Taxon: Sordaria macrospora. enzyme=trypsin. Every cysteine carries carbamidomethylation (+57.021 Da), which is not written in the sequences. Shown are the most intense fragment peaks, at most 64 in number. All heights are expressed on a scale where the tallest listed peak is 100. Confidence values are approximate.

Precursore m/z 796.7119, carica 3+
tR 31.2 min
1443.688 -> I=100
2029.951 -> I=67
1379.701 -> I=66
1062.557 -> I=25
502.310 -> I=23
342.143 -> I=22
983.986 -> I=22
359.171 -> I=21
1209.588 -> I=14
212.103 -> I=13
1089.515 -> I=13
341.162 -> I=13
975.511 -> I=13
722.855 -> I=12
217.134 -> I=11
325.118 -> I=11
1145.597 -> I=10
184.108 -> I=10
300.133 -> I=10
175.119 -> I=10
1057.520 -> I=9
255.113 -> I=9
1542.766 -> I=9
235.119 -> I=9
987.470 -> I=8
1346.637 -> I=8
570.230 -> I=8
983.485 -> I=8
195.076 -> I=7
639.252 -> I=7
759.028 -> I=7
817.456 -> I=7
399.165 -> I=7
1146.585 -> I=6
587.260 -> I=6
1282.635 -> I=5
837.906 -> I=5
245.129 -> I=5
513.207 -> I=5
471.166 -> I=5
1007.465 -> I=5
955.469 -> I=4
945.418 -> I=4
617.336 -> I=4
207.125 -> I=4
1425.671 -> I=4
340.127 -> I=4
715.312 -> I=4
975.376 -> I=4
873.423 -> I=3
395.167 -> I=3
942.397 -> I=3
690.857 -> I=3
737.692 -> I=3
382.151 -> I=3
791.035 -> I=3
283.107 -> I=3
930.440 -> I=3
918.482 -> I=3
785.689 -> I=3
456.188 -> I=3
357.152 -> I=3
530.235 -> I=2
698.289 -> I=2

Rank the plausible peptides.
1. NPFGGGNAMVPHM(ox)SGTSLDAQKR | very high, 99%

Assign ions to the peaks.
mz,ion
175.119,y1
184.108,a2
195.076,b2-NH3
207.125,int PH-CO
212.103,b2
217.134,int PF-CO
235.119,int PH
245.129,int PF
341.162,b3-H2O
342.143,b3-NH3
359.171,b3
382.151,int PHM(ox)
399.165,b4-NH3
456.188,b5-NH3
502.310,y4
513.207,b6-NH3
530.235,b6
617.336,y5
698.289,b8-NH3
715.312,b8
791.035,p-NH3+++
817.456,y7
945.418,b10
1062.557,y10
1209.588,y11
1346.637,y12
1379.701,y13-CH4SO
1443.688,y13
1542.766,y14
2029.951,y20

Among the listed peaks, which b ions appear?
b2, b3, b6, b8 and b10.

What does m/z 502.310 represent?
The signal at m/z 502.310 is annotated y4: the last 4 residues (AQKR), charge 1+.